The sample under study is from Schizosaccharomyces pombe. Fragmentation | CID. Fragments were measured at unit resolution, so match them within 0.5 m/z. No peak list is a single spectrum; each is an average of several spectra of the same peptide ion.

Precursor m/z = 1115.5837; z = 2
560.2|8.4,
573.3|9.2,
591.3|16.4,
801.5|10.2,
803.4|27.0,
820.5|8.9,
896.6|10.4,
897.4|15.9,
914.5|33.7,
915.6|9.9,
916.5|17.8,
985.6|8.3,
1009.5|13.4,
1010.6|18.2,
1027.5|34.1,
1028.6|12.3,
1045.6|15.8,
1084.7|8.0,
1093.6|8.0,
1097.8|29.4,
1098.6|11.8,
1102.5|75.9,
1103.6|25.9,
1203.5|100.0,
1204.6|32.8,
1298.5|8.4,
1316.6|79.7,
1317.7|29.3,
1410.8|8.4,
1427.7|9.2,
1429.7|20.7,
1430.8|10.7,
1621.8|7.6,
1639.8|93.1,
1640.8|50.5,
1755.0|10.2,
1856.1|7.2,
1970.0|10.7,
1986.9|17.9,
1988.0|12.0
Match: FLNTDPLLLTGEINETTNPK
Chance of being right: 0.99
Calculated monoisotopic mass: 2229.1529 Da; Explained intensity: 93%; Protein match: GPN-loop GTPase 3 (fet5, O14443); Position in protein: 192-211; Taxon: Schizosaccharomyces pombe; Residues whose order the peaks leave open: F1-L2, P6-L7, N14-E15, T16-N18, P19-K20
Matched peaks:
560.2|8.4 = y5,
573.3|9.2 = b5-18,
591.3|16.4 = b5,
801.5|10.2 = b7,
803.4|27.0 = y7,
820.5|8.9 = y15^2,
896.6|10.4 = b8-18,
897.4|15.9 = b8-17,
914.5|33.7 = b8,
915.6|9.9 = b8+i,
916.5|17.8 = y8,
985.6|8.3 = y18^2,
1009.5|13.4 = b9-18,
1010.6|18.2 = b9-17,
1027.5|34.1 = b9,
1028.6|12.3 = b9+i,
1045.6|15.8 = y9,
1084.7|8.0 = unassigned,
1093.6|8.0 = unassigned,
1097.8|29.4 = unassigned,
1098.6|11.8 = unassigned,
1102.5|75.9 = y10,
1103.6|25.9 = y10+i,
1203.5|100.0 = y11,
1204.6|32.8 = y11+i,
1298.5|8.4 = unassigned,
1316.6|79.7 = y12,
1317.7|29.3 = y12+i,
1410.8|8.4 = b13-17,
1427.7|9.2 = b13,
1429.7|20.7 = y13,
1430.8|10.7 = y13+i,
1621.8|7.6 = y15-18,
1639.8|93.1 = y15,
1640.8|50.5 = y15+i,
1755.0|10.2 = y16,
1856.1|7.2 = y17,
1970.0|10.7 = y18,
1986.9|17.9 = b18,
1988.0|12.0 = b18+i